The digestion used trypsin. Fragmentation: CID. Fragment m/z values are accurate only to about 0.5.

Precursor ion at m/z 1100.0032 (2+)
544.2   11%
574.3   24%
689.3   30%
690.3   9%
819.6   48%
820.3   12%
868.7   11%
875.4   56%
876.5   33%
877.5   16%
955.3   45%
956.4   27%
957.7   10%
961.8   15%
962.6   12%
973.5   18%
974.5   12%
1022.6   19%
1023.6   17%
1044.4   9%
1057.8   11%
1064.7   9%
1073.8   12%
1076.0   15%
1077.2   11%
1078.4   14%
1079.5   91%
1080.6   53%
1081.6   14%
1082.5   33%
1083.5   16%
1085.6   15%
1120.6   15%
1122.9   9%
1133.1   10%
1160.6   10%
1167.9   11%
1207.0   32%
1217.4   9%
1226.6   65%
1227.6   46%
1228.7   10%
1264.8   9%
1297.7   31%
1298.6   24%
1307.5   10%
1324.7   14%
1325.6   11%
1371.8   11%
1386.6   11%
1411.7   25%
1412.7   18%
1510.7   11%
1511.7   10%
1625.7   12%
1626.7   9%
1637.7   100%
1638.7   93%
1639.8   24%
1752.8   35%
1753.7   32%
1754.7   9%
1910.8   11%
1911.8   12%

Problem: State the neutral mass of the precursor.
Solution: Evaluating 2 × (m/z − 1.00728) gives 2197.992 Da.

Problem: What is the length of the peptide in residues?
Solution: Residue count: 19.

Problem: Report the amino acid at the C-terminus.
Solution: R, that is, arginine.

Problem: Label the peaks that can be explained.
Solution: 574.3 (y5), 689.3 (y6), 875.4 (y7), 1022.6 (y8), 1079.5 (y9), 1226.6 (y10), 1297.7 (y11), 1411.7 (y12), 1637.7 (y14), 819.6 (y14²⁺), 1752.8 (y15), 973.5 (b9), 1120.6 (b10), 1324.7 (b12), 1510.7 (b13), 1625.7 (b14), 1910.8 (b16), 544.2 (b5-H2O), 1160.6 (b11-NH3), 1307.5 (b12-NH3), 690.3 (y6+i), 876.5 (y7+i), 974.5 (b9+i), 1080.6 (y9+i), 1227.6 (y10+i), 1298.6 (y11+i), 1325.6 (b12+i), 1412.7 (y12+i), 1511.7 (b13+i), 1626.7 (b14+i), 1638.7 (y14+i), 1753.7 (y15+i), 1911.8 (b16+i)

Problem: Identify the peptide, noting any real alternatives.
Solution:
1) EFGIDPENAFGFWDWVGGR (99%)

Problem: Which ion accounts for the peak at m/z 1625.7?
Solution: Ion: b14. m/z: 1625.7. Corresponds to the first 14 residues (EFGIDPENAFGFWD), charge 1+.

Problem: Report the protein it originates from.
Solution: Glucose-6-phosphate isomerase (CHLRE_03g175400v5, A8IE23), residues 324 to 342.